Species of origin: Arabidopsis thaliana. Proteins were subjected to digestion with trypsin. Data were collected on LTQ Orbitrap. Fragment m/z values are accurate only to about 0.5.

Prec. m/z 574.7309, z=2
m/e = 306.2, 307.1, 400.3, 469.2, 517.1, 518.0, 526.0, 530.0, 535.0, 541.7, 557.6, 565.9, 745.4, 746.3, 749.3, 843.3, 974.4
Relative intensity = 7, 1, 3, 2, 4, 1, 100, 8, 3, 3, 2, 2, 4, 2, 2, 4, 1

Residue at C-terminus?
R, arginine.

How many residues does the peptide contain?
8 residues long.

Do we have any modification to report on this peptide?
Yes, modified as follows: phosphorylation on S4.

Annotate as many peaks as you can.
y2 +MR at 306.2, y5 +S[Phospho]FE at 749.3, b3 +RQD at 400.3, b6 +S[Phospho]FE at 843.3, b4-H3PO4 at 469.2, b6-H3PO4 at 745.4, p-H3PO4++ at 526.0, p-H2O++ at 565.9, b6-H3PO4 iso1 at 746.3

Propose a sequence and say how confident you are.
RQDS[Phospho]FEMR - very high, 99%

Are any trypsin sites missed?
1 altogether: after R1.

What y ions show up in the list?
y2 and y5.

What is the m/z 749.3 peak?
Assignment for m/z 749.3: y5, i.e. the last 5 residues (SFEMR), charge 1+.

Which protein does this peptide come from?
ABC transporter B family member 6 (ABCB6, Q8LPT1), residues 742 to 749 (other genes whose proteins hold it: 9).